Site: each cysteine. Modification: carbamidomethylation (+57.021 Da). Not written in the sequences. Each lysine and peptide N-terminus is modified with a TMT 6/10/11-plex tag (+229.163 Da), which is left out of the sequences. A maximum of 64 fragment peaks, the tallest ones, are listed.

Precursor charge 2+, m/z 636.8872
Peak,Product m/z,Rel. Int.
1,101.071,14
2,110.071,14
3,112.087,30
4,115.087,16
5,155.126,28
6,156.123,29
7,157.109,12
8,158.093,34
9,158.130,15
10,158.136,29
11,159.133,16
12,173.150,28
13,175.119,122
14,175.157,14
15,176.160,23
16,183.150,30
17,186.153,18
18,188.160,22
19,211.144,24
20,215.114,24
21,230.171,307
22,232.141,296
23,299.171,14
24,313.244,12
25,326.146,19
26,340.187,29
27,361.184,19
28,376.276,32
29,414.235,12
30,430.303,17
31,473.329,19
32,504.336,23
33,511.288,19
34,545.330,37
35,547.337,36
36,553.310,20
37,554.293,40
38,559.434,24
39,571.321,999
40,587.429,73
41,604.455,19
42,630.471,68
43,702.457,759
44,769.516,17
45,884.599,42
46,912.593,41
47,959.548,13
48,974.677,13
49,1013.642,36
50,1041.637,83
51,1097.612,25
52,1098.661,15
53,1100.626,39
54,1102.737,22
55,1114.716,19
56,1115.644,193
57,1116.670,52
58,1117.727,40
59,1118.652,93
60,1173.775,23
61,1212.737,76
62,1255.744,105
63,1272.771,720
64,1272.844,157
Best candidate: KDPLEGR (98%)
PTMs: only the fixed ones
Chemical formula: C50[13C]8H99N13[15N]2O16
Monoisotopic mass: 1271.7603 Da
Explained intensity: 72%
Backbone bonds with an ion: 5 of 6
Taxon: Homo sapiens
Order not shown by the fragments: P3-L4
Annotation: 175.119: y1, 232.141: y2, 361.184: y3, 571.321: y5, 587.429: b1, 702.457: b2, 912.593: b4, 1041.637: b5, 1098.661: b6, 157.109: y1-H2O, 158.093: y1-NH3, 215.114: y2-NH3, 553.310: y5-H2O, 554.293: y5-NH3, 559.434: a1, 884.599: a4, 1013.642: a5, 1272.771: prec, 183.150: internal PL-CO, 211.144: internal PL, 340.187: internal PLE, 112.087: Imm-R-NH3, 230.171: whole tag

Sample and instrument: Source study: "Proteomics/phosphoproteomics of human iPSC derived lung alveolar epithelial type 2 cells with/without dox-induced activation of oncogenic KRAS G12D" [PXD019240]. The sample under study is from Homo sapiens. The sample: strain: iPSC line with NKX2-1 GFP and SFTPC tdTomato reporters; material: iPSC-derived alveolar epithelial type 2 cells; genotype: doxycycline-inducible KRAS G12D in AAVS1; extract: whole proteome; tmt mix: doxycycline vs vehicle. The proteins underwent trypsin digestion. Acquisition was done on Q Exactive HF-X. Processing: isotope clusters collapsed and converted to charge 1; other peaks left as measured.